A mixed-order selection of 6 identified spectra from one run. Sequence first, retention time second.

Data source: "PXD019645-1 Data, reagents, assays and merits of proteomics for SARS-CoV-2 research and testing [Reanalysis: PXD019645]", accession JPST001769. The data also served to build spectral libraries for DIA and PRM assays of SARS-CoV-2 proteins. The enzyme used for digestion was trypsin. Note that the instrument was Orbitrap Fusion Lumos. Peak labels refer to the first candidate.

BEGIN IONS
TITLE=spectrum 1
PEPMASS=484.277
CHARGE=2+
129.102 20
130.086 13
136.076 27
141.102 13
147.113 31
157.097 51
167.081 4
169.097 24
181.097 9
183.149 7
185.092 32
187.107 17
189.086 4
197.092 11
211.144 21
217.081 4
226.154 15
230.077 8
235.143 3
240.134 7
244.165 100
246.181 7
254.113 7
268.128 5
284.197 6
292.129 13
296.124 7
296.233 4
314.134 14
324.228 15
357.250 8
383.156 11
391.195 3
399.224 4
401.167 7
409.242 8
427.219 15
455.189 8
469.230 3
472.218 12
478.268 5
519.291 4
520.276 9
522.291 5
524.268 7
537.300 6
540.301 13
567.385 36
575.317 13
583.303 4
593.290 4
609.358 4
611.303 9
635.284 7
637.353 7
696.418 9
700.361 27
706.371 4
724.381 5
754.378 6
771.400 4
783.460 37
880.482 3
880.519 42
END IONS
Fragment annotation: y1 at 147.113, y2 at 244.165, y3 at 357.250, y5 at 567.385, y5++ at 284.197, y7 at 783.460, y8 at 880.519, b2 at 185.092, b4 at 401.167, b6 at 611.303, b7 at 724.381, y1-H2O at 129.102, y1-NH3 at 130.086, y2-H2O at 226.154, b2-H2O at 167.081, b3-H2O at 254.113, b4-H2O at 383.156, b6-H2O at 593.290, b7-H2O at 706.371, a2 at 157.097, internal PL-CO at 183.149, internal SE-CO at 189.086, internal PL at 211.144, internal SE at 217.081, internal PSE-H2O at 296.124, internal PSE at 314.134, internal PLI at 324.228, internal SEPL at 427.219, internal PSEPL at 524.268, internal PSEPLI at 637.353
What it could be:
#1 SPSEPLIPK, probability 0.99
Retention time: 7.2 min

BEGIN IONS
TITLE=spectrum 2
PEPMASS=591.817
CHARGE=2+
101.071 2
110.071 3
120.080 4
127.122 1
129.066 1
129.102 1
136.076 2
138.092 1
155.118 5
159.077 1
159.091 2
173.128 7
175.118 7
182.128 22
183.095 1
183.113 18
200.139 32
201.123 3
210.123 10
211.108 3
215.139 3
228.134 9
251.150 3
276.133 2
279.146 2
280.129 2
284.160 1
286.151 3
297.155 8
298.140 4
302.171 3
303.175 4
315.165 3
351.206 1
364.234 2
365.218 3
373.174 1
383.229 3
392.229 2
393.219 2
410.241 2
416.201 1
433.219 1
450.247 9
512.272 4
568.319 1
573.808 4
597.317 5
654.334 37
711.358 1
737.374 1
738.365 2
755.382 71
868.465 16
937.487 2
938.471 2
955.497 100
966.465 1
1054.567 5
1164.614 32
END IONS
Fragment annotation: y1 at 175.118, y2 at 303.175, y3 at 450.247, y4 at 597.317, y5 at 654.334, y6 at 755.382, y7 at 868.465, y8 at 955.497, y9 at 1054.567, b2 at 228.134, b3 at 315.165, y2-NH3 at 286.151, y3-NH3 at 433.219, y6-H2O at 737.374, y8-H2O at 937.487, y8-NH3 at 938.471, b2-H2O at 210.123, b2-NH3 at 211.108, b3-H2O at 297.155, b3-NH3 at 298.140, b4-H2O at 410.241, b5-NH3 at 512.272, a1 at 101.071, a2 at 200.139, internal TG at 159.077, internal SI-CO at 173.128, internal SI-H2O at 183.113, internal SI at 201.123, internal IT at 215.139, internal FQ at 276.133, internal SIT-H2O at 284.160, internal SIT at 302.171, F immonium at 120.080
What it could be:
#1 QVSITGFFQR, probability 0.99
Retention time: 12.2 min

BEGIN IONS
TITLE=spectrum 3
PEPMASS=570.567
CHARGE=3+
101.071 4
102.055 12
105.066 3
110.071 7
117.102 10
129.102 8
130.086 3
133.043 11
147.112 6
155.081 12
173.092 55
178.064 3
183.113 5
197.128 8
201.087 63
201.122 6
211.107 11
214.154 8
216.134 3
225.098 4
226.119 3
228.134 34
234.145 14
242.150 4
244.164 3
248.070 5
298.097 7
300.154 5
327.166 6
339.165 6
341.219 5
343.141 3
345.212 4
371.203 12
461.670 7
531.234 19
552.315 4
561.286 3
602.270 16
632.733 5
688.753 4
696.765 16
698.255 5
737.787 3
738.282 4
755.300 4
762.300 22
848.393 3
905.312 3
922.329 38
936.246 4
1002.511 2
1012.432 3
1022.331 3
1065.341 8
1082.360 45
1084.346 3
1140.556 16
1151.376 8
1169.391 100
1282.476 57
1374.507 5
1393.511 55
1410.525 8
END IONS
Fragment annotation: y1 at 147.112, y2 at 234.145, y3 at 371.203, y4 at 531.234, y5 at 602.270, y6 at 762.300, y7 at 922.329, y7++ at 461.670, y8 at 1082.360, y9 at 1169.391, y10 at 1282.476, y11 at 1410.525, y12++ at 755.300, b2 at 201.087, b3 at 300.154, y1-H2O at 129.102, y1-NH3 at 130.086, y2-H2O at 216.134, y8-NH3 at 1065.341, y9-H2O at 1151.376, y10-H2O++ at 632.733, y11-NH3 at 1393.511, y11-H2O++ at 696.765, a2 at 173.092, internal LS-H2O at 183.113, internal LS at 201.122, internal QL-CO at 214.154, internal HS at 225.098, internal VQ at 228.134, internal QL at 242.150, internal SC[+57.0215] at 248.070, internal C[+57.0215]H at 298.097, internal VQL at 341.219, Q immonium at 101.071, E immonium at 102.055, H immonium at 110.071, C(cam) immonium at 133.043
What it could be:
#1 AEVQLSC[+57.0215]C[+57.0215]C[+57.0215]AC[+57.0215]HSK, probability 0.99
Retention time: 4.2 min

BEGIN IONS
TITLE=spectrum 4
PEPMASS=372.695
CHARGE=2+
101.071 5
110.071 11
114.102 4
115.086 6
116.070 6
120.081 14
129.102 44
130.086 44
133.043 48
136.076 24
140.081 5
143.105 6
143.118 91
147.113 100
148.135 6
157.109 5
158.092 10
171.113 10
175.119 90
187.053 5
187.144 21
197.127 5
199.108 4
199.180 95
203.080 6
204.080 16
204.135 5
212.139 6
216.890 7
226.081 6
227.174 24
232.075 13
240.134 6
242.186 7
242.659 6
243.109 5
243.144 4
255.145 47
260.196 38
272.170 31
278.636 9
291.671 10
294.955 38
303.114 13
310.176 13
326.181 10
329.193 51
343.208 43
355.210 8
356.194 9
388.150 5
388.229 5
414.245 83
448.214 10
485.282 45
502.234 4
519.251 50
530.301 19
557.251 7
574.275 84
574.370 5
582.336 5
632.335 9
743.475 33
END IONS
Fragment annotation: y1 at 175.119, y2 at 272.170, y3 at 343.208, y4 at 414.245, y5 at 574.275, b2 at 171.113, y1-H2O at 157.109, y1-NH3 at 158.092, y2-NH3 at 255.145, y3-NH3 at 326.181, y5-NH3 at 557.251, a2 at 143.118, internal AAP at 240.134, internal C[+57.0215]AA at 303.114, C(cam) immonium at 133.043
What it could be:
#1 GLC[+57.0215]AAPR, probability 0.98
Retention time: 3.6 min

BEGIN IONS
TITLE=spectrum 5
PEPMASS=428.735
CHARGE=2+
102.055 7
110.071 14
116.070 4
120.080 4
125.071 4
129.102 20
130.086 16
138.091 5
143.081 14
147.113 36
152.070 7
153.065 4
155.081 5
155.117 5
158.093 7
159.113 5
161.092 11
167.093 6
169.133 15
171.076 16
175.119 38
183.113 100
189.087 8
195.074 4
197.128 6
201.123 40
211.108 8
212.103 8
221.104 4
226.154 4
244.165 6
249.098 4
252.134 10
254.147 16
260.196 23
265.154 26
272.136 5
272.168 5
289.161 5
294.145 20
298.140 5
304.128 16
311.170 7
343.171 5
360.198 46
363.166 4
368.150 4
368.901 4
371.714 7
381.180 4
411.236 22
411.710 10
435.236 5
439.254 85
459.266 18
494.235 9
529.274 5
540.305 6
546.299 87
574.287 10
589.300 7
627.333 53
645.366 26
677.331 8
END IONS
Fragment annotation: y1 at 175.119, y2 at 289.161, y3 at 360.198, y4 at 459.266, y5 at 546.299, y6 at 645.366, y7++ at 371.714, b2 at 212.103, b3 at 311.170, y1-NH3 at 158.093, y2-NH3 at 272.136, y3-NH3 at 343.171, y5-NH3 at 529.274, b2-NH3 at 195.074, b3-NH3 at 294.145, b4-NH3 at 381.180
What it could be:
#1 NPVSVANR, probability 0.99
Retention time: 3.6 min

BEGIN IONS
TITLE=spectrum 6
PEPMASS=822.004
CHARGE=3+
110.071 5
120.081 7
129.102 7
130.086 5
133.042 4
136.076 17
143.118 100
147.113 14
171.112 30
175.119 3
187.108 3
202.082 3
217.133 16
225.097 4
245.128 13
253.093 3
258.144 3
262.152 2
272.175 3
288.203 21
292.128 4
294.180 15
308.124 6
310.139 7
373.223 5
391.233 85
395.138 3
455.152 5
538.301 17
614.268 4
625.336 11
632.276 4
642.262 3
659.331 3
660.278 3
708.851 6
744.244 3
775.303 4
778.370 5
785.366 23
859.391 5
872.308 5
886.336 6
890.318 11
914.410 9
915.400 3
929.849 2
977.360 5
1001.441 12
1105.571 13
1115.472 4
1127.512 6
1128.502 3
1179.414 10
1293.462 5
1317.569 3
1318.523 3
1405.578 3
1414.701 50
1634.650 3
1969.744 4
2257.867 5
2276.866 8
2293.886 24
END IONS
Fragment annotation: y1 at 147.113, y2 at 294.180, y3 at 391.233, y4 at 538.301, y5 at 625.336, y6 at 785.366, y7 at 914.410, y8 at 1001.441, y9 at 1115.472, y14 at 1634.650, y15++ at 886.336, y16++ at 929.849, y20 at 2293.886, b2 at 171.112, b3 at 258.144, y1-H2O at 129.102, y1-NH3 at 130.086, y3-H2O at 373.223, y17-NH3 at 1969.744, y20-NH3 at 2276.866, a2 at 143.118, internal VS at 187.108, internal NS at 202.082, internal FP-CO at 217.133, internal SH at 225.097, internal FP at 245.128, internal HD at 253.093, internal YQ at 292.128, internal SGY at 308.124, internal C[+57.0215]SF at 395.138, internal SHDD at 455.152, H immonium at 110.071, F immonium at 120.081, C(cam) immonium at 133.042, Y immonium at 136.076
What it could be:
#1 AVSGYQSHDDSSDNSEC[+57.0215]SFPFK, probability 0.99
Retention time: 8.6 min